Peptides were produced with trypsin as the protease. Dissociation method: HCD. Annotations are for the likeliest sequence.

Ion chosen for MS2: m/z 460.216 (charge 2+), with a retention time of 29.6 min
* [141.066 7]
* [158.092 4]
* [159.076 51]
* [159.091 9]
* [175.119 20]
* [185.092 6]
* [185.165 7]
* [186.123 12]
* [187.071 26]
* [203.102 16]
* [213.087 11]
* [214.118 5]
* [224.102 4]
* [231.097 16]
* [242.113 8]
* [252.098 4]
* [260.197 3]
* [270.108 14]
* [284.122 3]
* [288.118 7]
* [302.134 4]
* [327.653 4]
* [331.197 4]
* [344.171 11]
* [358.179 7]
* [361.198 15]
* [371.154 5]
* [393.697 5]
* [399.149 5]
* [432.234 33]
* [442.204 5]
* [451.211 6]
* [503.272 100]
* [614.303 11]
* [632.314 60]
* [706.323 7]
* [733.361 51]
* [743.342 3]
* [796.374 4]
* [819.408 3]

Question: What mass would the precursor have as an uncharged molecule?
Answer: The m/z less the proton mass (1.00728), all multiplied by 2, is 918.417 Da.

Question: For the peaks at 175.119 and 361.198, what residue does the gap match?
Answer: They sit 186.079 apart, and that matches tryptophan (W) (residue mass 186.079).

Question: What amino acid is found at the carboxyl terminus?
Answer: Arginine, symbol R.

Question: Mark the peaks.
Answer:
m/z 158.09: y1-NH3
m/z 159.08: a2
m/z 159.09: immonium W
m/z 175.12: y1
m/z 187.07: b2
m/z 203.10: int(TE-CO)
m/z 213.09: int(TE-H2O)
m/z 231.10: int(TE)
m/z 270.11: b3-H2O
m/z 284.12: int(ATE-H2O)
m/z 288.12: b3
m/z 302.13: int(ATE)
m/z 344.17: y2-NH3
m/z 358.18: y6-H2O^2
m/z 361.20: y2
m/z 393.70: y7-H2O^2
m/z 399.15: b4-H2O
m/z 432.23: y3
m/z 451.21: precursor-H2O^2
m/z 503.27: y4
m/z 614.30: y5-H2O
m/z 632.31: y5
m/z 733.36: y6

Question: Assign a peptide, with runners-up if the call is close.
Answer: N[+0.9840]ATEAAWR
Reliability: 99%

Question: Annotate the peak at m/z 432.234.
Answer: m/z 432.234 = y3; the last 3 residues (AWR), charge 1+.

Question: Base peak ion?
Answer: The ion y4 accounts for m/z 503.272: the last 4 residues (AAWR), charge 1+.

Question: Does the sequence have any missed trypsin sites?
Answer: It has none.

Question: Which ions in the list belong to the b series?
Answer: b2 and b3.